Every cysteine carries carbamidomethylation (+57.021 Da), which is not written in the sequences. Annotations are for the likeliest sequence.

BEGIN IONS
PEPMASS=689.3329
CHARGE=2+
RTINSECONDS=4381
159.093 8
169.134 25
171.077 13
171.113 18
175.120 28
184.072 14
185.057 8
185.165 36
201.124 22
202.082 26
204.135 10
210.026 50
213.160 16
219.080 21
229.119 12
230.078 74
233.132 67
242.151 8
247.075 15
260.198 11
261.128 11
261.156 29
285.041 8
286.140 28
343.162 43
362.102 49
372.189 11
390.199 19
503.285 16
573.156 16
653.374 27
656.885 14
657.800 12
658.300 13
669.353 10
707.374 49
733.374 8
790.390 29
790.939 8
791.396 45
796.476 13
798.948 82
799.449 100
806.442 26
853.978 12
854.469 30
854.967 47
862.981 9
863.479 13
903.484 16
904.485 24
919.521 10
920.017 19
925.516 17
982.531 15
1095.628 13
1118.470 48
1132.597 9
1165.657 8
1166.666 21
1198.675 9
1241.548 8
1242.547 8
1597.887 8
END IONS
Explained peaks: 733.374 [y7], 790.390 [y8], 903.484 [y9], 247.075 [b2], 362.102 [b3], 219.080 [a2]
Proposed sequence: DMDLLGATAVEDK
ID confidence: high, 90%
PTMs: none; Calculated mass: 1376.6493 Da; Explained intensity: 9%; Precursor neutral mass: 1376.651 Da; Order not fixed by the main ion series: D1-M2, A7-K13

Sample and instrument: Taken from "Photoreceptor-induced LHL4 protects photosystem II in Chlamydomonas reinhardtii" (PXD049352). The sample originates from Chlamydomonas reinhardtii. Digested with trypsin. The spectra were recorded on Orbitrap Exploris 480.